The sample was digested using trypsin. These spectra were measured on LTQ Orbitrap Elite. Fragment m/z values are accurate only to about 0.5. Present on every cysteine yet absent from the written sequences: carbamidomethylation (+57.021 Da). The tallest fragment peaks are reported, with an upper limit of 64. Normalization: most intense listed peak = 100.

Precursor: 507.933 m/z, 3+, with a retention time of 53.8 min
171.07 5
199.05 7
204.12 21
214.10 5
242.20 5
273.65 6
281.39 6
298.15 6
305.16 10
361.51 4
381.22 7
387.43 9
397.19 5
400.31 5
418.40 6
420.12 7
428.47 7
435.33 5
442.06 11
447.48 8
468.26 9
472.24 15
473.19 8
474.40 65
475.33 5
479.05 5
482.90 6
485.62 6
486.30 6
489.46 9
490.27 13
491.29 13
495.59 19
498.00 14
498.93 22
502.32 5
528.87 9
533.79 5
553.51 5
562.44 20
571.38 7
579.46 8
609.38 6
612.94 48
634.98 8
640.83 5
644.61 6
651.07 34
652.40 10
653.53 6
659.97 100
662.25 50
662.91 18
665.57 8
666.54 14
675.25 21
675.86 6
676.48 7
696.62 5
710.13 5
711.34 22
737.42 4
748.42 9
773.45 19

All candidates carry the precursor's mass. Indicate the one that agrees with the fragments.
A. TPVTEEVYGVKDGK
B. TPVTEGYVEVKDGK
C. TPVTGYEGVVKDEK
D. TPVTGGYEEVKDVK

Candidate B, TPVTEGYVEVKDGK. b and y ion matches: 11 for A, 14 for B, 9 for C and 10 for D.

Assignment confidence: firm
Peak labels:
171.07 a2
199.05 b2
204.12 y2
298.15 b3
381.22 b4-H2O
442.06 y12 3+
447.48 y4
474.40 y13 3+
498.00 y9 2+
562.44 y10 2+
612.94 y11 2+
651.07 b12-H2O 2+
659.97 b12 2+
662.25 y12 2+
675.25 y6
711.34 y13 2+
748.42 b7